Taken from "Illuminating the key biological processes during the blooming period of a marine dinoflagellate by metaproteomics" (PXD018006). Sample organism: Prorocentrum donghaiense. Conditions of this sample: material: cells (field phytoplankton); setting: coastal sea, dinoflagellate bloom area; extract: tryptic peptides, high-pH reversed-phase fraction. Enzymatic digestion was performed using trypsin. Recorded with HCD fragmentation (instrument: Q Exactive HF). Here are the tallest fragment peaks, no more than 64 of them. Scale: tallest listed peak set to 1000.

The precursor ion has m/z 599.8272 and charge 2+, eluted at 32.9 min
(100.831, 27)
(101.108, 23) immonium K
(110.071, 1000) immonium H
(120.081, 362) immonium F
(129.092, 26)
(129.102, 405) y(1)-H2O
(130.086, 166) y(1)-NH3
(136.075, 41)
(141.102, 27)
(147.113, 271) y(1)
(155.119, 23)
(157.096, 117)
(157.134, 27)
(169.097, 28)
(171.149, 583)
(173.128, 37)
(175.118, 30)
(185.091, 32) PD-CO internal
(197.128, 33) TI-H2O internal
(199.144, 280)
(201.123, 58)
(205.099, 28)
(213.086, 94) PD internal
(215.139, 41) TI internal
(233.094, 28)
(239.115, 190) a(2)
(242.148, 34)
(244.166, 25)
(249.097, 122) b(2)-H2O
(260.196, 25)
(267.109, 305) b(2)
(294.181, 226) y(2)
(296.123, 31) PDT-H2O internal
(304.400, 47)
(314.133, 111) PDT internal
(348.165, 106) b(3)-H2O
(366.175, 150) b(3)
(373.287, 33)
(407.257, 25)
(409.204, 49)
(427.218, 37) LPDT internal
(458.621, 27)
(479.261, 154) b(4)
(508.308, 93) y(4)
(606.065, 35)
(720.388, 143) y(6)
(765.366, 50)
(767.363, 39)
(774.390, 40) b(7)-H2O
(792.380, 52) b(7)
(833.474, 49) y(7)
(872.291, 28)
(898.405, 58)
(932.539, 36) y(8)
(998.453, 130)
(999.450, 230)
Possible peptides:
1) HEVLPDTIFK [99%]
Modifications: none
Intensity explained: 66%
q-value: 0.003
Specificity: one end was not made by the enzyme